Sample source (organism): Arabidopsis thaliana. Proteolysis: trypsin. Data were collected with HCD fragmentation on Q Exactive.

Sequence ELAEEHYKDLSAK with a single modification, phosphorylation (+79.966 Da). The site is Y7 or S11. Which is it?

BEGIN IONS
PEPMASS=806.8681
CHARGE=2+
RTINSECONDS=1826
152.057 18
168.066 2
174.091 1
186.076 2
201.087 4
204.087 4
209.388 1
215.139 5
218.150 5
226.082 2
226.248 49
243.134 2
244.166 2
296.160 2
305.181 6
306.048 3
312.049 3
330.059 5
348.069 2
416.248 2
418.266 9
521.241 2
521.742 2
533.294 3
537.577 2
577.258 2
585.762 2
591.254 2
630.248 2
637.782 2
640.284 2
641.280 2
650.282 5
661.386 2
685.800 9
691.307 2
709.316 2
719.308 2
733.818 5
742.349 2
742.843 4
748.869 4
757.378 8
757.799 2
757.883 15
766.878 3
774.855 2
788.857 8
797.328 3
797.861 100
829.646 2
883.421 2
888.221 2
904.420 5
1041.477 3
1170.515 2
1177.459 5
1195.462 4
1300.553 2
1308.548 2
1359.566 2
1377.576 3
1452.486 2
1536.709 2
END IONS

Y7 accounts for y_3 at 305.181, y_4 at 418.266 and b_9 at 1195.462, which S11 cannot do. Y7 is the modified position, so the peptide reads ELAEEHY[Phospho]KDLSAK.

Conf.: very strong
Assigned peaks:
- internal AE, 201.09
- a_2, 215.14
- y_2, 218.15
- b_2, 243.13
- b_3-H2O, 296.16
- y_3, 305.18
- y_4, 418.27
- y_8++, 521.24
- y_8++ iso1, 521.74
- y_5, 533.29
- y_9++, 585.76
- y_10-H2O++, 641.28
- y_10++, 650.28
- y_6, 661.39
- y_11++, 685.80
- b_6-H2O, 691.31
- b_6, 709.32
- b_12++, 733.82
- y_12++, 742.35
- p-H3PO4++, 757.88
- p-H2O++, 797.86
- y_7, 904.42
- y_8, 1041.48
- y_9, 1170.52
- b_9-H2O, 1177.46
- b_9, 1195.46
- b_10, 1308.55
- b_11-H2O, 1377.58